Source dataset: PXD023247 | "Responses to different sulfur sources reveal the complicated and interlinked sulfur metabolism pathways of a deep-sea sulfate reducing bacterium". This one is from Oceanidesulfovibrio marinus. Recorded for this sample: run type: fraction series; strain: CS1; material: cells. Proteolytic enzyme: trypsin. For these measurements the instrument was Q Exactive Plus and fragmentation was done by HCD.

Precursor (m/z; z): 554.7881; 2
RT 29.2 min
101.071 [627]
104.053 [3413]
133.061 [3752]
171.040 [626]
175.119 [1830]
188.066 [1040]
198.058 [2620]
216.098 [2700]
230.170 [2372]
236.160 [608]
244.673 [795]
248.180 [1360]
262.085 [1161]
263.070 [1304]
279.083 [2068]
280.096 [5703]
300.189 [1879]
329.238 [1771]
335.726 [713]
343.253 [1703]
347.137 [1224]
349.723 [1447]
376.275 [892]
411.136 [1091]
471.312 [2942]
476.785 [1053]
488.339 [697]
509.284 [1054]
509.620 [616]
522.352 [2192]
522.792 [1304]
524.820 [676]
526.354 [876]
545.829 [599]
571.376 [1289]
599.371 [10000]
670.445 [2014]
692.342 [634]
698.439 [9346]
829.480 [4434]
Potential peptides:
* (+229.16)-LQQVMM(+15.99)N [99%]
PTMs: a TMT 6/10/11-plex tag on the N-terminus and oxidation on M6
Theoretical neutral mass: 1107.5619 Da
Error: -0.3 ppm
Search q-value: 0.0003
Protein match: Electron transfer flavoprotein subunit beta (DQK91_00990, A0A6P1ZL71)
Taxon: Oceanidesulfovibrio marinus
Termini: one end was not made by the enzyme
Stretches of unproven order: none
Peak identities: [(101.071, "Q immonium"), (104.053, "M immonium"), (133.061, "y1+"), (216.098, "y2-CH4SO+"), (230.170, "whole tag"), (262.085, "y2-H2O+"), (263.070, "y2-NH3+"), (279.083, "int. MM(+15.99)"), (280.096, "y2+"), (343.253, "b1+"), (347.137, "y3-CH4SO+"), (411.136, "y3+"), (471.312, "b2+"), (522.792, "precursor-CH4SO++"), (571.376, "a3+"), (599.371, "b3+"), (670.445, "a4+"), (698.439, "b4+"), (829.480, "b5+")]